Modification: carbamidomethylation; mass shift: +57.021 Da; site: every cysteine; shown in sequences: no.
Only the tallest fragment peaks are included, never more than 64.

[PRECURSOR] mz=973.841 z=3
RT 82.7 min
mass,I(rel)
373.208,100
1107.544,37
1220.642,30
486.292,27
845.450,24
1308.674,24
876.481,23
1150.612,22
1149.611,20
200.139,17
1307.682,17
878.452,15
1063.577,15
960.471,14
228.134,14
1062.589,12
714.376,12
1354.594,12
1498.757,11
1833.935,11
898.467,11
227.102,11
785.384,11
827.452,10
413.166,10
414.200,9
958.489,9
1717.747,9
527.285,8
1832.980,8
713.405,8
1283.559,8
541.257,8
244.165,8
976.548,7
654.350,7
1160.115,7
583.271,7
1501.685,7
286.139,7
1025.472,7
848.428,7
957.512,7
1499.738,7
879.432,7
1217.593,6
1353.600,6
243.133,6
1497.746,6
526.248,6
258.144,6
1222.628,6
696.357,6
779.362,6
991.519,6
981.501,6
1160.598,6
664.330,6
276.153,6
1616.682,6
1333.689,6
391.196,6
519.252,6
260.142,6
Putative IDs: {"AVDQ(+0.98)SVLLMKPDAELSASSVYNLLPEK via the M+1 peak": "85%"}
Chemical formula: C129H212N30O44S
Intensity explained: 56%
Organism: Homo sapiens
Measured neutral mass: 2918.501 Da (M+1 peak)
Order taken from the database: A1-D3, Q4-L7, K10-E14, S19-V20, Y21-L23, E26-K27
Labelled peaks:
- y_2 +EK, 276.153
- y_3 +P, 373.208
- y_4 +L, 486.292
- y_7 +YNL, 876.481
- y_9 +SV, 1062.589
- y_10 +S, 1149.611
- y_11 +A, 1220.642
- y_12 +S, 1307.682
- y_12^2+, 654.350
- b_3 +AVD, 286.139
- b_7, 714.376
- b_8 +L, 827.452
- b_9 +M, 958.489
- b_14, 1498.757
- y_21-H2O^2+, 1150.612
- y_24-NH3^2+, 1308.674
- b_6-H2O, 583.271
- b_7-H2O, 696.357
- a_3, 258.144
- int. NL-CO, 200.139
- int. PE, 227.102
- int. NL, 228.134
- int. EL, 243.133
- int. MK, 260.142
- int. YNL, 391.196
- int. PDAE, 413.166
- int. PDAEL, 526.248

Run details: This one is from Homo sapiens. Sample details: material: depleted plasma; time: baseline; treatment: none (pre-treatment); clinical group: axial spondyloarthritis, responder. Proteolysis was carried out with trypsin. Mass spectrometer used: Q Exactive HF.